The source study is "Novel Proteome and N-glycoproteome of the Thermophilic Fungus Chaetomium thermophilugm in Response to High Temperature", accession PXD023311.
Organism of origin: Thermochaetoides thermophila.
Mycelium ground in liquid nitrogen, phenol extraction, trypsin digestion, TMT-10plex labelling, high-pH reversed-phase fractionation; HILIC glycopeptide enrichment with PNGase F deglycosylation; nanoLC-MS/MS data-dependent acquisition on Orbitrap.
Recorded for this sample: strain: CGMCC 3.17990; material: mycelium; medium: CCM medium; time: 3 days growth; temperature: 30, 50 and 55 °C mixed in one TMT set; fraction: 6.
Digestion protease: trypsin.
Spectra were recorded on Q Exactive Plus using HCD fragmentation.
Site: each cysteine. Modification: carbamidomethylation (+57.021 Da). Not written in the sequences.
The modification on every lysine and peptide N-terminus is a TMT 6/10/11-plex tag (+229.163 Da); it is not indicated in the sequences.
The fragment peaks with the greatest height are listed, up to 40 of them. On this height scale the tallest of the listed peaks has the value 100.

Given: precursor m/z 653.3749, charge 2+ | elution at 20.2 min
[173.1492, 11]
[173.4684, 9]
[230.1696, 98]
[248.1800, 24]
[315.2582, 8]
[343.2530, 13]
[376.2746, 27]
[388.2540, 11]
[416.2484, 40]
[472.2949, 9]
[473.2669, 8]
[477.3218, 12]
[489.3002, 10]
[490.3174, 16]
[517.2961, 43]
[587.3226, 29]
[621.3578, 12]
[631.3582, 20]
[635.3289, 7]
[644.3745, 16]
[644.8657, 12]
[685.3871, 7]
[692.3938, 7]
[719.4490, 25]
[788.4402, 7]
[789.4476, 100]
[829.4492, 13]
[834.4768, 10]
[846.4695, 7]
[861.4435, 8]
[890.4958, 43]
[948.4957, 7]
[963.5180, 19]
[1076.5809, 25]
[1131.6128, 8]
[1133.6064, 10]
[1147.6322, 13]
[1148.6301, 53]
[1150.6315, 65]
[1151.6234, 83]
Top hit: WTPAMNK (confidence 99%)
PTMs: only the fixed ones
Share of listed intensity explained: 44%
Backbone bonds with an ion: 6 of 6
From protein: Isopenicillin N synthase-like Fe(2+) 2OG dioxygenase domain-containing protein (CTHT_0021570, G0S3K4)
Protein positions: 164-170
Protein's organism: Chaetomium thermophilum
Observed mass: 1304.735 Da
Order not fixed by the main ion series: none
Labelled peaks: 230.1696 [whole tag], 376.2746 [y1], 388.2540 [a1], 416.2484 [b1], 489.3002 [a2], 490.3174 [y2], 517.2961 [b2], 621.3578 [y3], 685.3871 [b4], 692.3938 [y4], 789.4476 [y5], 890.4958 [y6]